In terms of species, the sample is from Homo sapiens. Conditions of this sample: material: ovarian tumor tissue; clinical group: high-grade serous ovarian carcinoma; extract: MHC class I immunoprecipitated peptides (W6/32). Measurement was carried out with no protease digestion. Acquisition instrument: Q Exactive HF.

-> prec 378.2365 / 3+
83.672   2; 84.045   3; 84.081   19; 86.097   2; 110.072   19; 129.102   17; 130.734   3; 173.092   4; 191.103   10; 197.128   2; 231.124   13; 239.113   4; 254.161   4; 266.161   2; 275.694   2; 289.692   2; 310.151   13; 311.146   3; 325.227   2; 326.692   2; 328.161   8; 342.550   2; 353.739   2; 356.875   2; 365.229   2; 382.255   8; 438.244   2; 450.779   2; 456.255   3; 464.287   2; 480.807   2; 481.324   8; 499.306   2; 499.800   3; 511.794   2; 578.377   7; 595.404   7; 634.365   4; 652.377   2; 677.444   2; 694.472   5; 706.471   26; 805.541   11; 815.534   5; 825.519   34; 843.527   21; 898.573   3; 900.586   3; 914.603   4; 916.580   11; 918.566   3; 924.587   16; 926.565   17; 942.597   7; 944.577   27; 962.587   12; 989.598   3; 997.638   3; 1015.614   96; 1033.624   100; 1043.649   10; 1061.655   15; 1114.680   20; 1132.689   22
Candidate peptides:
1) VPRKPVKHTA | very high, 99%
Precursor mass error: +0.0 ppm | Share of listed intensity explained: 62% | Bond coverage: 8 of 9 | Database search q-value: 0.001 | Neutral mass: 1131.688 Da | Stretches of unproven order: R3-K4
Ions assigned: y9 1033.624, y9-18 1015.614, internal-PRKPVK 706.471, parent 1132.689, immonium H 110.072, immonium K-17 84.081, b8-18 924.587, y3-18 310.151, b7 805.541, b9 1043.649, y2 191.103, y3 328.161, b4 481.324, internal-PRK 382.255, b5 578.377, b8 942.597, y2-18 173.092, a8 914.603, y6-18 634.365, internal-PR 254.161, internal-HT 239.113, y8-18 918.566, y4 456.255, b5(2+) 289.692, b2 197.128, internal-KH 266.161, y6(2+) 326.692, y4-18 438.244, internal-VKH 365.229, b6 677.444, y6 652.377